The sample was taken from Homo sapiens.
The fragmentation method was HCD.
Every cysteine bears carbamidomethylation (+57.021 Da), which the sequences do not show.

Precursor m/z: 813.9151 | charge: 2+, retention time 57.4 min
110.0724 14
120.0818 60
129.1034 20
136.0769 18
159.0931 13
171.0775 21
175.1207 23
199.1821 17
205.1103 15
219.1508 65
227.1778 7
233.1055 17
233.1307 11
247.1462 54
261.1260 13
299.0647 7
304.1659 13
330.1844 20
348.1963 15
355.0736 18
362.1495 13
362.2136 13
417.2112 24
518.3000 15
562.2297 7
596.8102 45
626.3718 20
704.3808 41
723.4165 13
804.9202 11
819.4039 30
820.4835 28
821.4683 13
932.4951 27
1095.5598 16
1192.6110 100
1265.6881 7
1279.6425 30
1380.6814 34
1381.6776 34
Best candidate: VFTSPYLDWTIER (0.99)
Modified residues: none | Formula: C77H111N17O22 | Intensity explained: 72% | Taxon: Homo sapiens
Fragment assignments: 1192.6110 (y9); 219.1508 (a2); 120.0818 (immonium F); 247.1462 (b2); 596.8102 (y9++); 704.3808 (y5); 1381.6776 (y11 iso1); 1380.6814 (y11); 819.4039 (y6); 1279.6425 (y10); 932.4951 (y7); 175.1207 (y1); 330.1844 (b3-H2O); 136.0769 (immonium Y); 1095.5598 (y8); 348.1963 (b3); 518.3000 (y4); 261.1260 (internal PY); 304.1659 (y2); 159.0931 (immonium W); 233.1307 (internal PY-CO); 804.9202 (parent-H2O++)